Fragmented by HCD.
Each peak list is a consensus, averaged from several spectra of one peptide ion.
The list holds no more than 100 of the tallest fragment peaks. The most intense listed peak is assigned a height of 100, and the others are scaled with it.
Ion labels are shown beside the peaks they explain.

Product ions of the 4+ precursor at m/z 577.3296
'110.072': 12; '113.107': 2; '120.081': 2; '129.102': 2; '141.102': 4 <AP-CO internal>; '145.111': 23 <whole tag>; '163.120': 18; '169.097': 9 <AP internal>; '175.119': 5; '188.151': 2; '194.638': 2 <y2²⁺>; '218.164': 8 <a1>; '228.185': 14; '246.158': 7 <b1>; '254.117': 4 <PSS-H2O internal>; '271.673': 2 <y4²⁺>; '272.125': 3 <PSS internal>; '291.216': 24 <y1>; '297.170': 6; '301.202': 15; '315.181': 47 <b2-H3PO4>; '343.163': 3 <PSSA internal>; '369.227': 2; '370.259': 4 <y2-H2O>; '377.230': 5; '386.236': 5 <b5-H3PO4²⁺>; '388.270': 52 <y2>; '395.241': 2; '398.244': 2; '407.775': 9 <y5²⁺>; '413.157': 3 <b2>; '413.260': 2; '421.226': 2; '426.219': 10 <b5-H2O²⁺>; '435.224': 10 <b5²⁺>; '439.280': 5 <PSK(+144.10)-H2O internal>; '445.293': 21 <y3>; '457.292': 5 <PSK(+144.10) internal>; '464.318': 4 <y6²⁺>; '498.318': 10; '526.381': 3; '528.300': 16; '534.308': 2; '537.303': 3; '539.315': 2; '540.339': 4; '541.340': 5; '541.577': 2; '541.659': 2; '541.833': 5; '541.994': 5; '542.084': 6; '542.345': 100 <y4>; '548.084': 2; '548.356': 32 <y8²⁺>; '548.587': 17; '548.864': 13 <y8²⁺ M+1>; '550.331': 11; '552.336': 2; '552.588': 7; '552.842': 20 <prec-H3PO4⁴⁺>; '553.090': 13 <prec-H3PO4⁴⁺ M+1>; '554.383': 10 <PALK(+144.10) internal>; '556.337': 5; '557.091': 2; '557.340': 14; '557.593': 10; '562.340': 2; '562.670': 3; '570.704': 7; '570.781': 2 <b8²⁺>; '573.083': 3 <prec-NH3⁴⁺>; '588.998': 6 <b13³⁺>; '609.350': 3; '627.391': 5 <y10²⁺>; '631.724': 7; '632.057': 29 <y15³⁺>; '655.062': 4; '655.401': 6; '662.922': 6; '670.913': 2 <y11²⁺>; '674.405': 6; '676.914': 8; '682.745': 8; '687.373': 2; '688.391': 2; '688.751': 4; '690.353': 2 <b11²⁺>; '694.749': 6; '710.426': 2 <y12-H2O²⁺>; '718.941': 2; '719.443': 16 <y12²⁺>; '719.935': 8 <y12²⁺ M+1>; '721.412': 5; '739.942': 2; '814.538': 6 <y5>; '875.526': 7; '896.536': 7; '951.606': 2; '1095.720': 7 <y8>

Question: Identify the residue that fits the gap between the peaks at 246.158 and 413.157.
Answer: The spacing of 166.999 matches serine (S) with phosphorylation, whose residue mass is 166.998.

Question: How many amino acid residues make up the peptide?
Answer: The peptide has 17 residues.

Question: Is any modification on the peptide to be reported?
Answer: Yes, the peptide has an iTRAQ 4-plex tag on the N-terminus, phosphorylation on S2, an iTRAQ 4-plex tag on K5, an iTRAQ 4-plex tag on K13 and an iTRAQ 4-plex tag on K17.

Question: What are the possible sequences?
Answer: (+144.10)-TS(+79.97)PSK(+144.10)PSSAPALK(+144.10)PGPK(+144.10)
How sure: 98%

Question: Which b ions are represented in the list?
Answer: b1, b2, b5, b8, b11 and b13.

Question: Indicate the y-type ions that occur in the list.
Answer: y1, y2, y3, y4, y5, y6, y8, y10, y11, y12 and y15.